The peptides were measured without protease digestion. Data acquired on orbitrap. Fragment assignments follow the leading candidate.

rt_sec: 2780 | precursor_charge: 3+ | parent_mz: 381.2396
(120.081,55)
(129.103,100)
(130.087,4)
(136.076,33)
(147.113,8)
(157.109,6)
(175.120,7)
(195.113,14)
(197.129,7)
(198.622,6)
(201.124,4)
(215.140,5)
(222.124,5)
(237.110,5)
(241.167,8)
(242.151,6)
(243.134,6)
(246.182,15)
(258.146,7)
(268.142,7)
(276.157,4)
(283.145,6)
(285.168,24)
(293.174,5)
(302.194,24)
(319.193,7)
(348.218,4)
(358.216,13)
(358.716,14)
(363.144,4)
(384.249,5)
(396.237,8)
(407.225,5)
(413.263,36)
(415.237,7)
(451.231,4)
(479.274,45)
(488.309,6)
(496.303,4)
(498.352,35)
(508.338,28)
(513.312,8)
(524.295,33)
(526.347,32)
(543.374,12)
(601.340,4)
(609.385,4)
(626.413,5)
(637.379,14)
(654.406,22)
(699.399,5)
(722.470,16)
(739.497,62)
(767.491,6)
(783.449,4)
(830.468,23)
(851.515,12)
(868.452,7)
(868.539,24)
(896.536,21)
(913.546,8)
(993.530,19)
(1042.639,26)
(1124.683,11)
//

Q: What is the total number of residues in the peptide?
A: It has 9 residues.

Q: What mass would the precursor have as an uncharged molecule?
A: 1140.697 Da, where the mass equals 3 times (m/z − 1.00728).

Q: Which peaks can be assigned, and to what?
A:
246.182: y2
488.309: y4
285.168: b2
413.263: b3
526.347: b4
654.406: b5
767.491: b6
384.249: b6++
896.536: b7
268.142: b2-NH3
396.237: b3-NH3
198.622: b3-NH3++
508.338: b4-H2O
637.379: b5-NH3
319.193: b5-NH3++
498.352: a4
626.413: a5
739.497: a6
868.539: a7

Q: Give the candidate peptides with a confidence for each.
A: RQKLQLEKV - almost certain, 99%

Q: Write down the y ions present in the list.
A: y2 and y4.

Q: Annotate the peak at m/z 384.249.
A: The annotation at m/z 384.249 is b6++, which stands for the first 6 residues (RQKLQL), charge 2+.

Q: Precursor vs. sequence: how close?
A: From the calculated m/z, 381.2399, an error of -0.8 ppm follows.